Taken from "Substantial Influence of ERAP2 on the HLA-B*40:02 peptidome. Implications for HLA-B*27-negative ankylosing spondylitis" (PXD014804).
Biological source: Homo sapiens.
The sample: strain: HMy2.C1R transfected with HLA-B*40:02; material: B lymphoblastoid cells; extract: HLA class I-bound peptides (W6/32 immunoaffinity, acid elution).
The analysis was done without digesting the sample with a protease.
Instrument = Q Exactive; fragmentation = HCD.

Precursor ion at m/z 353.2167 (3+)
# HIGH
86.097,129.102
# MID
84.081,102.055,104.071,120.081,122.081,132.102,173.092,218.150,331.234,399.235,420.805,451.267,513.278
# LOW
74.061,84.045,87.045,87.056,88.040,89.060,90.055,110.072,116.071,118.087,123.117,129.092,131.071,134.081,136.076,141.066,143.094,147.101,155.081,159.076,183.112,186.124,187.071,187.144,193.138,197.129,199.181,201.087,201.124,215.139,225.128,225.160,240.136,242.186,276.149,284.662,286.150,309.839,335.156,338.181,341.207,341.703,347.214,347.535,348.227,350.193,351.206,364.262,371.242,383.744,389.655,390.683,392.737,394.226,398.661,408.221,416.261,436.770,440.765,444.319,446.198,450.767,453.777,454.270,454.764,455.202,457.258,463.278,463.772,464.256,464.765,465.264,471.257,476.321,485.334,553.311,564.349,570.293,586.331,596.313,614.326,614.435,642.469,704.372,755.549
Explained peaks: y1 90.055, y2 218.150, y3 331.234, y4 444.319, y8^2 451.267, b2 286.150, b3 399.235, b4 513.278, b5 614.326, y2-NH3 201.124, b5-H2O 596.313, a3 371.242, a5 586.331, precursor-H2O^3 347.214, imm(T) 74.061, imm(E-H2O) 84.045, imm(K-NH3) 84.081, imm(L/I) 86.097, imm(N) 87.056, imm(E) 102.055
Best hit: REINTILKA
Confidence: 0.99
Also possible: none close
PTMs: none
Theoretical neutral mass: 1056.6291 Da
Mass error: -0.8 ppm
Matched intensity: 41%
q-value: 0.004
Observed mass: 1056.628 Da
Order not shown by the fragments: none